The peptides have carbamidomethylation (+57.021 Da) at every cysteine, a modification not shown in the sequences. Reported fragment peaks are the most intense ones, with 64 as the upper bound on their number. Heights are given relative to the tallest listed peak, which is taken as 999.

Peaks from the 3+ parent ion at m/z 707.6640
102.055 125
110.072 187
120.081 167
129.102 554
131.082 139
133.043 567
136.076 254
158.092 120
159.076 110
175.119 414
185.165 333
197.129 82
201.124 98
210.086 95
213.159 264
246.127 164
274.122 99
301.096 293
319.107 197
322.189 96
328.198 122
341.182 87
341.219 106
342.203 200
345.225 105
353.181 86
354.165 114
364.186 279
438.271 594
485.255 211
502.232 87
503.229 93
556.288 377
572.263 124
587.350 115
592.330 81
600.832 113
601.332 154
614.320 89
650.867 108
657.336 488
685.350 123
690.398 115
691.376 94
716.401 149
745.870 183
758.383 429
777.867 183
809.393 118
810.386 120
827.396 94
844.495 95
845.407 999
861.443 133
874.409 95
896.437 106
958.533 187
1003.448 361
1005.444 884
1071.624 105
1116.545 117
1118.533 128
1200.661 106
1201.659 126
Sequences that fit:
1) GTCIAKENELCSTTAYFR (99%)
Modified residues: only the fixed ones; Formula: C89H141N25O31S2; Calculated mass: 2119.9667 Da; Precursor error: +1.6 ppm; Intensity explained: 54%; Taxon: Homo sapiens; Precursor neutral mass: 2119.970 Da; Residues the ladder does not order: G1-T2, I4-A5, K6-N8
Annotated peaks: 845.407 -> y7+ | 1005.444 -> y8+ | 133.043 -> immonium C(cam) | 657.336 -> y5+ | 758.383 -> y6+ | 175.119 -> y1+ | 556.288 -> y4+ | 1003.448 -> b9+ | 301.096 -> b3-H2O+ | 136.076 -> immonium Y | 485.255 -> y3+ | 319.107 -> b3+ | 120.081 -> immonium F | 246.127 -> int CI-CO | 131.082 -> a2+ | 1118.533 -> y9+ | 102.055 -> immonium E | 158.092 -> y1-NH3+ | 1116.545 -> b10+ | 159.076 -> b2+ | 274.122 -> int CI | 322.189 -> y2+ | 874.409 -> b8+ | 827.396 -> y7-H2O+ | 503.229 -> b5+ | 502.232 -> b9++

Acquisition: Origin (species): Homo sapiens. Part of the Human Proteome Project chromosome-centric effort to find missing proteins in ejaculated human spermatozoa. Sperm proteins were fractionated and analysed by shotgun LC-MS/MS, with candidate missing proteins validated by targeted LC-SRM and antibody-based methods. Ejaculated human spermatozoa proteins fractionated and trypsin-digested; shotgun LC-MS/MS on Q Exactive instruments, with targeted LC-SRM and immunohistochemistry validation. Sample conditions: material: ejaculated spermatozoa. Proteins were subjected to digestion with trypsin. Acquired with HCD fragmentation.